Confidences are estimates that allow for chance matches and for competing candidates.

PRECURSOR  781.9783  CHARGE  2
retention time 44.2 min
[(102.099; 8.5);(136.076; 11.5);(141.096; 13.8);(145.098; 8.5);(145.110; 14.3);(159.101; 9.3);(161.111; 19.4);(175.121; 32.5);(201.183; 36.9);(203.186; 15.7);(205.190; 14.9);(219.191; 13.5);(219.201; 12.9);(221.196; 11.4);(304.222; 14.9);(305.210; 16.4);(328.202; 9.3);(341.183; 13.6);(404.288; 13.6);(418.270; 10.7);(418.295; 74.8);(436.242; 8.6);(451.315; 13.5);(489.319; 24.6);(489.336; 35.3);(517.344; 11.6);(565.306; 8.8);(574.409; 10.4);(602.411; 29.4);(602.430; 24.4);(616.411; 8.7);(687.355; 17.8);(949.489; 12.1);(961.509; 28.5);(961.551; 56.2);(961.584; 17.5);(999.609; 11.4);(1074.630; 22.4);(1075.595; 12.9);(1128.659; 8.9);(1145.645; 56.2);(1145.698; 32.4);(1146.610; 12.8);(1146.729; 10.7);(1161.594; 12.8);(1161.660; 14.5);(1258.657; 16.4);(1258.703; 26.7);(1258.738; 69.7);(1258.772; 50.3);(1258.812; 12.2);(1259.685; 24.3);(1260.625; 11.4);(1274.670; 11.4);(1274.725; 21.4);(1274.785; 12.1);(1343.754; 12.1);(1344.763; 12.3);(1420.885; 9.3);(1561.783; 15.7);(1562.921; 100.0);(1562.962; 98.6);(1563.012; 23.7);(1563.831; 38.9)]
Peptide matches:
1) (+304.21)-LALPTAALYGLR - very likely, 90%
Mods: an iTRAQ 8-plex tag on the N-terminus
Molecular formula: C66[13C]7H123N18[15N]O18
Calculated monoisotopic mass: 1561.9499 Da
Precursor error: -5.0 ppm
Bond coverage: 4 of 11
Source protein: Tensin 2 (TNS2, A0ABI8AMF4)
Measured neutral mass: 1561.942 Da
Order not fixed by the main ion series: P4-L11
Assignments: 175.121 y1; 961.551 y9; 1074.630 y10; 1145.645 y11; 418.295 b1; 489.336 b2; 602.411 b3; 328.202 y3-NH3; 1128.659 y11-NH3; 1562.962 parent; 341.183 internal-PTAA; 136.076 Imm-Y; 305.210 cleaved tag

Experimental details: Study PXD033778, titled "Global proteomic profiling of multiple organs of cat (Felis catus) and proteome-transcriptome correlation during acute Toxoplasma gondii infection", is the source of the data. The sample comes from Felis catus. Experimental condition: time: 7 days post-infection. Digestion enzyme: trypsin. Source instrument: TripleTOF 5600.